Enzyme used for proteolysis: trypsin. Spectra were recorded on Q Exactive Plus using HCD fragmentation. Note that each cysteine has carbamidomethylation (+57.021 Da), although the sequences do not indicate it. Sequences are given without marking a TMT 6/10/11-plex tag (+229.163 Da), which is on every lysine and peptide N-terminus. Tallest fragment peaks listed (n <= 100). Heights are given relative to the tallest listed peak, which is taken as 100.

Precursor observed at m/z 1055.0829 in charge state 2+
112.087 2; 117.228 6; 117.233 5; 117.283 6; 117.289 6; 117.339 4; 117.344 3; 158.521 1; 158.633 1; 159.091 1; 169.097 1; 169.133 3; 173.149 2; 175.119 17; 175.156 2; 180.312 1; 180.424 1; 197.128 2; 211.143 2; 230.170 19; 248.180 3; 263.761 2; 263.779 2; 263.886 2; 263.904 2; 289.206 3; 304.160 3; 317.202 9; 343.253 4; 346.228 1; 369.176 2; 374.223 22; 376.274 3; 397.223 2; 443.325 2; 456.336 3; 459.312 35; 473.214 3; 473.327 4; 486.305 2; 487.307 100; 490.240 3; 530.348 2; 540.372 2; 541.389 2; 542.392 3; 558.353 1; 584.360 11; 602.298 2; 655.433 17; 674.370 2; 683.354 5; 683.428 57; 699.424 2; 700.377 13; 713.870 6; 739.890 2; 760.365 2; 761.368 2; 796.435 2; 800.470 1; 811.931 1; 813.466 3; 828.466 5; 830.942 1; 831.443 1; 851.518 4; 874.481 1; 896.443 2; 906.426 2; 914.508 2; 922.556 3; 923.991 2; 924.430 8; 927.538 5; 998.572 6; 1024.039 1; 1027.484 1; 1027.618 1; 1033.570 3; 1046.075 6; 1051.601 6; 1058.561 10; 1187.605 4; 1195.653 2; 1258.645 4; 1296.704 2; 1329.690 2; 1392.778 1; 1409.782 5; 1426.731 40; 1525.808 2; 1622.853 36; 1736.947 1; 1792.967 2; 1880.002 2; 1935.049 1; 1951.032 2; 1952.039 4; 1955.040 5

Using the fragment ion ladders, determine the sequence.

Precursor m/z = 1055.0829, charge = 2+, neutral mass = 2108.151 Da.

y series from the C-terminal end, starting value H2O + H+ (19.018):
y1 175.119: +156.101 = R
y2 304.160: +129.041 = E
y3 490.240: +186.080 = W
y5 700.377: +210.137 = a mass that would fit L/I + P
y6 813.466: +113.089 = L/I
y7 914.508: +101.042 = T
y9 1058.561: +144.053 = a mass that would fit G + S
y10 1187.605: +129.044 = E
y11 1258.645: +71.040 = A
y12 1329.690: +71.045 = A
y13 1426.731: +97.041 = P
y14 1525.808: +99.077 = V
y15 1622.853: +97.045 = P
y17 1792.967: +170.114 = a mass that would fit A + V, or G + L/I
From the final y ion to the whole peptide (MH+): 316.19 = S with the terminal +229.16

b ladder from the N-terminus, baseline proton = 1.007:
b1 317.202: +316.195 = S with the terminal +229.16
b2 374.223: +57.021 = G
b3 487.307: +113.084 = L/I
b4 584.360: +97.053 = P
b5 683.428: +99.068 = V
b7 851.518: +168.090 = a mass that would fit A + P
b8 922.556: +71.038 = A
b9 1051.601: +129.045 = E
b11 1195.653: +144.052 = a mass that would fit G + S
b12 1296.704: +101.051 = T
b13 1409.782: +113.078 = L/I
b? 1935.049: +525.267 = an unresolved gap
Whole peptide (MH+, less water) minus the last b ion: 156.10 = R

What the steps support is SGLPVPAAE<gap 144.052>TL<gap 210.137>WER; they leave the rest open. L is written for L/I.

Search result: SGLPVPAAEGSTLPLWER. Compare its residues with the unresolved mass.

GS accounts for the 144.052 gap (calc. 144.053).
PL accounts for the 210.137 gap (calc. 210.137).
Peptide mass: 2108.147 Da (calculated).

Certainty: firm, 99%
Interpreted peaks: [(175.119, "y1"), (304.160, "y2"), (490.240, "y3"), (700.377, "y5"), (813.466, "y6"), (914.508, "y7"), (1058.561, "y9"), (1187.605, "y10"), (1258.645, "y11"), (1329.690, "y12"), (1426.731, "y13"), (713.870, "y13++"), (1525.808, "y14"), (1622.853, "y15"), (811.931, "y15++"), (1792.967, "y17"), (317.202, "b1"), (374.223, "b2"), (487.307, "b3"), (584.360, "b4"), (683.428, "b5"), (851.518, "b7"), (922.556, "b8"), (1051.601, "b9"), (1195.653, "b11"), (1296.704, "b12"), (1409.782, "b13"), (1935.049, "b17"), (473.214, "y3-NH3"), (683.354, "y5-NH3"), (796.435, "y6-NH3"), (289.206, "a1"), (346.228, "a2"), (459.312, "a3"), (655.433, "a5"), (1046.075, "precursor-H2O++"), (169.097, "int PA"), (169.133, "int PV-CO"), (197.128, "int PV"), (211.143, "int LP"), (369.176, "int PAAE"), (397.223, "int PLW"), (112.087, "imm. R-NH3"), (159.091, "imm. W"), (230.170, "tag ion")]